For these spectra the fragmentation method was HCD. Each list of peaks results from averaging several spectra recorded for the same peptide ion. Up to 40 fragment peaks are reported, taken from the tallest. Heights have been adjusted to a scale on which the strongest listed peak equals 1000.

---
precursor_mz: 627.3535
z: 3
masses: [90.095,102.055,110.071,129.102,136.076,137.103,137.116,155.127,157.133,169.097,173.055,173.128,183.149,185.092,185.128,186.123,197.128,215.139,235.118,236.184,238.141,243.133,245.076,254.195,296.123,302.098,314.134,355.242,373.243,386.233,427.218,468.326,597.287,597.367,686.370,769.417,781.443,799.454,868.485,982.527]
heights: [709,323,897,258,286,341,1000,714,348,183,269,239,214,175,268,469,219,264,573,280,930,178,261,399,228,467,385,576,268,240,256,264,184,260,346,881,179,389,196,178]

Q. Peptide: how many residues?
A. Residues: 17.

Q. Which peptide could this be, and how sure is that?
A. VK(+8)HPSEIVNVGDEITVK(+8) 99%

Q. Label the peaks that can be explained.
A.
102.055 immonium E
110.071 immonium H
137.116 y1-H2O
155.127 y1
236.184 b2
254.195 y2
296.123 internal-PSE-H2O
302.098 internal-GDE
314.134 internal-PSE
355.242 y3
373.243 b3
427.218 internal-PSEI
468.326 y4
597.367 y5
686.370 b6
769.417 y7
781.443 b7-H2O
799.454 b7
868.485 y8
982.527 y9

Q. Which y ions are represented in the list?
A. y1, y2, y3, y4, y5, y7, y8 and y9.